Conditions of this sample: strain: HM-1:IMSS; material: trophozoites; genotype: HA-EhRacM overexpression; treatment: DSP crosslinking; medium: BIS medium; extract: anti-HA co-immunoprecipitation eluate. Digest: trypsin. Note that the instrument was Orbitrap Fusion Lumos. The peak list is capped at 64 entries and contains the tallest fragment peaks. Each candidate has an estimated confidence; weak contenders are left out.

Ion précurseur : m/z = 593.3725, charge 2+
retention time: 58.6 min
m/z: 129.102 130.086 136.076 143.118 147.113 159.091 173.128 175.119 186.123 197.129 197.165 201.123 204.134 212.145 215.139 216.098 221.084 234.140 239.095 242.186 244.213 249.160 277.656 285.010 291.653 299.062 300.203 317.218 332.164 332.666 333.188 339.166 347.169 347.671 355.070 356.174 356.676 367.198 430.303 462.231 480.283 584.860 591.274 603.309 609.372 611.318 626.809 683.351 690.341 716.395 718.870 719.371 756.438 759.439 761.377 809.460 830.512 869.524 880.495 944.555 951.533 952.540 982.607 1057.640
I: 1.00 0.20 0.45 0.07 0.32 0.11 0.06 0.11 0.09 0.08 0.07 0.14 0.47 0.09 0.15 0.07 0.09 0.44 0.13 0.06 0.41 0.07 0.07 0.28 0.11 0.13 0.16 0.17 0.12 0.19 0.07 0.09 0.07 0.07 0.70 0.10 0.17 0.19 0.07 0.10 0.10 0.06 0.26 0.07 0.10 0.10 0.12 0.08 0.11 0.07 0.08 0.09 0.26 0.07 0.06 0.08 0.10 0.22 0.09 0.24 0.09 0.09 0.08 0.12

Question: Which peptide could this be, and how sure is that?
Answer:
* KLNGPVFIIGK (confidence 99%)

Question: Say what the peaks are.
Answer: y1-H2O 129.102; y2 204.134; y1 147.113; b7 756.438; y9 944.555; b8 869.524; y1-NH3 130.086; y3 317.218; y10 1057.640; y8 830.512; b6 609.372; y2-H2O 186.123; b9 982.607; y4 430.303; b2 242.186; parent-NH3(2+) 584.860